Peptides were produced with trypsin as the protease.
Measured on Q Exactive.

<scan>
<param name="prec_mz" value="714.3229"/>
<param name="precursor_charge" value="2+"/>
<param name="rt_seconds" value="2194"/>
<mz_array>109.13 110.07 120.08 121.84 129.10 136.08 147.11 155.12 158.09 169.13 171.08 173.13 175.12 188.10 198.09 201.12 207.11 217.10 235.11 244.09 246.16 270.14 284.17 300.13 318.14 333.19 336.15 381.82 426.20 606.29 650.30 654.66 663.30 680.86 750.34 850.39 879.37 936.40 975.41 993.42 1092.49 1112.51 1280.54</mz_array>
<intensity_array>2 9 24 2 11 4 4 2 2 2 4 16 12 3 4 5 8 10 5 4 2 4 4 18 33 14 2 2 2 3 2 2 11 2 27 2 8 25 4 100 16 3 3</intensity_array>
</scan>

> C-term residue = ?
R (arginine).

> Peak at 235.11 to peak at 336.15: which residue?
Gap 101.04: threonine (T), residue mass 101.05.

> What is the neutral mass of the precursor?
Neutral mass: 1426.631 Da; formula: (m/z − 1.00728) × 2.

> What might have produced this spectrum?
1) FSTVGGESGSADSAR: 0.99

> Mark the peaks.
120.08 Imm-F
158.09 y1-17
173.13 internal-TV-28
175.12 y1
201.12 internal-TV
207.11 a2
217.10 b2-18
235.11 b2
244.09 internal-GGE
246.16 y2
318.14 b3-18
333.19 y3
336.15 b3
606.29 y6
663.30 y7
750.34 y8
879.37 y9
936.40 y10
975.41 y11-18
993.42 y11
1092.49 y12

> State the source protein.
KatE (MEDL_49958, A0A8S3TUD7), residues 110 to 124 (not unique: other genes encoding it, 2).